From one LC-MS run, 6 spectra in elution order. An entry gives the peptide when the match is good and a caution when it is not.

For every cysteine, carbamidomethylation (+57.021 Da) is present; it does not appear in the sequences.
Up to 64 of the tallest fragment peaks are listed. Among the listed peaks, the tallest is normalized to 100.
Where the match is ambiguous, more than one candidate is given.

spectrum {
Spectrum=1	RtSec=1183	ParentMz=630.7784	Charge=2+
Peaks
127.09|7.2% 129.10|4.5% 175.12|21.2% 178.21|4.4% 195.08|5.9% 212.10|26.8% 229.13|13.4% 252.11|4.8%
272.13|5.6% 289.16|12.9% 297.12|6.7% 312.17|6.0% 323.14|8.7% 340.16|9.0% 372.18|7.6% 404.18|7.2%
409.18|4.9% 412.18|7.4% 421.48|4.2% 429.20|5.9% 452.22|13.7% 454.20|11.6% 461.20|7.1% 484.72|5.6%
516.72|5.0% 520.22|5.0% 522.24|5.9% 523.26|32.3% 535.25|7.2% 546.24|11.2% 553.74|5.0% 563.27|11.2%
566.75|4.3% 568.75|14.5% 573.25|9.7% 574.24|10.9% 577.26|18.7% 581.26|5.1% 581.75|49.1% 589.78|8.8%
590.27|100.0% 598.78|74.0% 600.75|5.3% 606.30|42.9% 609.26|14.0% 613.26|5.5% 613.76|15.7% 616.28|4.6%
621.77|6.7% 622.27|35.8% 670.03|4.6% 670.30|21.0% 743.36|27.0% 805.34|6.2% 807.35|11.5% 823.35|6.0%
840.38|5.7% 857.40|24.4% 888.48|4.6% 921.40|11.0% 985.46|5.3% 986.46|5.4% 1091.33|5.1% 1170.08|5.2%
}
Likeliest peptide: (+26.02)-QGQNHM(+15.99)AYNR
Match confidence: likely
Other contenders: none close
Observed mass: 1259.542 Da
Peaks accounted for:
127.09,a_1
175.12,y_1
195.08,b_2-NH3
212.10,b_2
272.13,y_2-NH3
289.16,y_2
312.17,a_3
323.14,b_3-NH3
340.16,b_3
372.18,y_6-CH4SO^2+
404.18,y_6^2+
429.20,y_7-CH4SO^2+
452.22,y_3
454.20,b_4
461.20,y_7^2+
516.72,y_8-NH3^2+
523.26,y_4
553.74,y_9^2+
573.25,b_5-H2O
574.24,b_5-NH3
598.78,precursor-CH4SO^2+
606.30,y_5-CH4SO
621.77,precursor-H2O^2+
622.27,precursor-NH3^2+
670.30,y_5
743.36,y_6-CH4SO
807.35,y_6
857.40,y_7-CH4SO
921.40,y_7
985.46,y_8-CH4SO
986.46,y_8-CH4SO isotope

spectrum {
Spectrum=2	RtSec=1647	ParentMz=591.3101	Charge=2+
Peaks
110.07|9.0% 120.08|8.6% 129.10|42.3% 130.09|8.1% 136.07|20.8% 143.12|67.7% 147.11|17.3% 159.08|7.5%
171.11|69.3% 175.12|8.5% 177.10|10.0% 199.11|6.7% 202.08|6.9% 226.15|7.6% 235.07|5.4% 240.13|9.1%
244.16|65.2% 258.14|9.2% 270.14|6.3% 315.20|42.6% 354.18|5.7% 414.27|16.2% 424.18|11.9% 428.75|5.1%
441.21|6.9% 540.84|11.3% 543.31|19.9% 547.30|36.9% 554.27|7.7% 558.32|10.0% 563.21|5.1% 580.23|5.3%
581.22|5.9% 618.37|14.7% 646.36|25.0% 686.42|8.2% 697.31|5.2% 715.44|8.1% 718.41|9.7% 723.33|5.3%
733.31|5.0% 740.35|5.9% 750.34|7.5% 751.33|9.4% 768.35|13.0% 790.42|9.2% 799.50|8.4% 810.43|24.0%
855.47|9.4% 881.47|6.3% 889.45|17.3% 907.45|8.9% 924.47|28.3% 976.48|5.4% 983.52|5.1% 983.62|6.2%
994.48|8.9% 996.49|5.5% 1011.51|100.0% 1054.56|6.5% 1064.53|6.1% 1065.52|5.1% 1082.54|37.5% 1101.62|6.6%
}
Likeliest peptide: VASNN(-17.03)GIEVAPK
Match confidence: likely
Other contenders: none close
Observed mass: 1180.606 Da
Peaks accounted for:
129.10,y_1-H2O
130.09,y_1-NH3
143.12,a_2
147.11,y_1
159.08,int(AS)
171.11,b_2
202.08,int(SN)
226.15,y_2-H2O
240.13,b_3-H2O
244.16,y_2
258.14,b_3
315.20,y_3
354.18,b_4-H2O
414.27,y_4
543.31,y_5
740.35,a_8
750.34,b_8-H2O
768.35,b_8
810.43,y_8
907.45,y_9-NH3
924.47,y_9
994.48,y_10-NH3
1011.51,y_10
1064.53,y_11-H2O
1065.52,y_11-NH3
1082.54,y_11

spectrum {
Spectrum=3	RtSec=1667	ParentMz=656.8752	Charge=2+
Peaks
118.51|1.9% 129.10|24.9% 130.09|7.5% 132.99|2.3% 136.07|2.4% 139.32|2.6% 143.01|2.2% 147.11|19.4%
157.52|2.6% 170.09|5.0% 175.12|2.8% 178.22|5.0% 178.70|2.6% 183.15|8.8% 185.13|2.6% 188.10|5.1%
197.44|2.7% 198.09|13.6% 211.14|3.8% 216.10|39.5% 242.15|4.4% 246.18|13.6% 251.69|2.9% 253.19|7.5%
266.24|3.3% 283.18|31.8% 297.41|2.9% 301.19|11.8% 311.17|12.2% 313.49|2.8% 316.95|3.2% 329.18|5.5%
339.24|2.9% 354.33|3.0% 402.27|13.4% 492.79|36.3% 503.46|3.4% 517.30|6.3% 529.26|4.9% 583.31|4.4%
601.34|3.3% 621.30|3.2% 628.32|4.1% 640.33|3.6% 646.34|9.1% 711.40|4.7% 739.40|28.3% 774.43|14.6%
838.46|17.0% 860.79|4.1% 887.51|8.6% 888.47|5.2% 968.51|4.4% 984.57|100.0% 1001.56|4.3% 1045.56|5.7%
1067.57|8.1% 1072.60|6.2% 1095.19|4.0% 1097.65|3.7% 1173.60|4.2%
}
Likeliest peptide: GGTIPLKEN(+0.98)GVVK
Match confidence: confident
Other contenders: none close
Molecular formula: C58H101N15O19
Share of listed intensity explained: 66%
Observed mass: 1311.736 Da
Peaks accounted for:
129.10,y_1-H2O
130.09,y_1-NH3
147.11,y_1
183.15,int(IP-CO)
188.10,a_3
198.09,b_3-H2O
211.14,int(IP)
216.10,b_3
246.18,y_2
301.19,a_4
311.17,b_4-H2O
329.18,b_4
339.24,int(PLK)
402.27,y_4
492.79,y_9^2+
517.30,y_5
583.31,int(PLKEN(+0.98))
628.32,y_6-H2O
640.33,int(PLKEN(+0.98)G)
646.34,y_6
774.43,y_7
887.51,y_8
968.51,b_10
984.57,y_9
1067.57,b_11
1097.65,y_10

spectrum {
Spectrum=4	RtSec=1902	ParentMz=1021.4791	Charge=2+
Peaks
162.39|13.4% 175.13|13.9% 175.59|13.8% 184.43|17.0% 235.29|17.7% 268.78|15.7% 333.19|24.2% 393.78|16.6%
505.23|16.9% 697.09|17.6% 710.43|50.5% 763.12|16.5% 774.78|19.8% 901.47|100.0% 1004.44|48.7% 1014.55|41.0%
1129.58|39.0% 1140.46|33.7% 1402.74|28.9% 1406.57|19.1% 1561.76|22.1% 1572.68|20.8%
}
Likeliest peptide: AGMGYCGSKDIPTLQETGR as its M+1 isotope
Match confidence: probable
Other contenders: none close
Molecular formula: C84H137N25O30S2
Share of listed intensity explained: 37%
Observed mass: 2040.944 Da (M+1 peak)
Peaks accounted for:
333.19,y_3
901.47,y_8
1014.55,y_9
1129.58,y_10
1561.76,y_14

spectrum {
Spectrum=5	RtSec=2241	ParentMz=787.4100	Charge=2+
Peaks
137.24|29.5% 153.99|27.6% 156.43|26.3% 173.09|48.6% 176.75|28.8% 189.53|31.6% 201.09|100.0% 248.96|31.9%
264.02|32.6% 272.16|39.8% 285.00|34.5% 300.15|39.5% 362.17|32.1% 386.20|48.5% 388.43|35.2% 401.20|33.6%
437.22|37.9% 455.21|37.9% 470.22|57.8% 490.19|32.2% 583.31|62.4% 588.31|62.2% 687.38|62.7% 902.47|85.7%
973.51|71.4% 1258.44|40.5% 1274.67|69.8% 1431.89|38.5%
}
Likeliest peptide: (+42.01)-SAVTSLASQVANQQK
Match confidence: probable
Other contenders: none close
Molecular formula: C65H112N20O25
Share of listed intensity explained: 61%
Observed mass: 1572.805 Da
Peaks accounted for:
173.09,a_2
201.09,b_2
272.16,a_3
300.15,b_3
386.20,y_3-NH3
401.20,b_4
470.22,b_5-H2O
583.31,b_6-H2O
588.31,y_5
687.38,y_6
902.47,y_8
973.51,y_9
1274.67,y_12

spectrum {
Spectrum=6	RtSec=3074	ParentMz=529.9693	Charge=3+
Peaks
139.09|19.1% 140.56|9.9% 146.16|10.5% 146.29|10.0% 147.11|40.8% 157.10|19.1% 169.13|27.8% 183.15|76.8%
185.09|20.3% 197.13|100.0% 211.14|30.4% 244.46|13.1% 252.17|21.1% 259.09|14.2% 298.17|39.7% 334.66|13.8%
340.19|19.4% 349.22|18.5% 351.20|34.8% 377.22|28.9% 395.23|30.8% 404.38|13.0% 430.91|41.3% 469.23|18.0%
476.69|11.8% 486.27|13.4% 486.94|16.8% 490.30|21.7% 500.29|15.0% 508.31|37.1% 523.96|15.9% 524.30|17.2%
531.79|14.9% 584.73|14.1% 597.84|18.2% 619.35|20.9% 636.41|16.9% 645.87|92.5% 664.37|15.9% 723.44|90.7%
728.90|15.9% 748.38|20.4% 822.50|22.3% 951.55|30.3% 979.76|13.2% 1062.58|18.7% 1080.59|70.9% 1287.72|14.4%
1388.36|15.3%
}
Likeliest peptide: (+26.02)-LGTPIEEVSKLFTK
Match confidence: probable
Other contenders: none close
Share of listed intensity explained: 72%
Observed mass: 1586.886 Da
Peaks accounted for:
147.11,y_1
169.13,a_2
183.15,int(PI-CO)
197.13,b_2
211.14,int(PI)
259.09,int(EE)
298.17,b_3
340.19,int(PIE)
377.22,b_4-H2O
395.23,b_4
430.91,y_11^3+
469.23,int(PIEE)
490.30,b_5-H2O
508.31,b_5
523.96,precursor-H2O^3+
524.30,precursor-H2O^3+ isotope
531.79,b_10-H2O^2+
619.35,b_6-H2O
636.41,y_5
645.87,y_11^2+
723.44,y_6
748.38,b_7-H2O
822.50,y_7
951.55,y_8
1062.58,b_10-H2O
1080.59,b_10

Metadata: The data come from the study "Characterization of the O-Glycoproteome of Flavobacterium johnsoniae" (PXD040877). The sample derives from Flavobacterium johnsoniae UW101. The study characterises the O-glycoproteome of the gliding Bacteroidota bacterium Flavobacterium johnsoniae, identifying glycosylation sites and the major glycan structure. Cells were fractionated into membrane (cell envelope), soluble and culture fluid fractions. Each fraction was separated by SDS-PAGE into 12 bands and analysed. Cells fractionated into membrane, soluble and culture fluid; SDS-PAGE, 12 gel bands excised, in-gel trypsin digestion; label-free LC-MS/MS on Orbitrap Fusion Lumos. Recorded for this sample: strain: UW101; extract: SDS-PAGE gel bands, trypsin digest. Digestion: trypsin. MS/MS acquired on Orbitrap Fusion Lumos.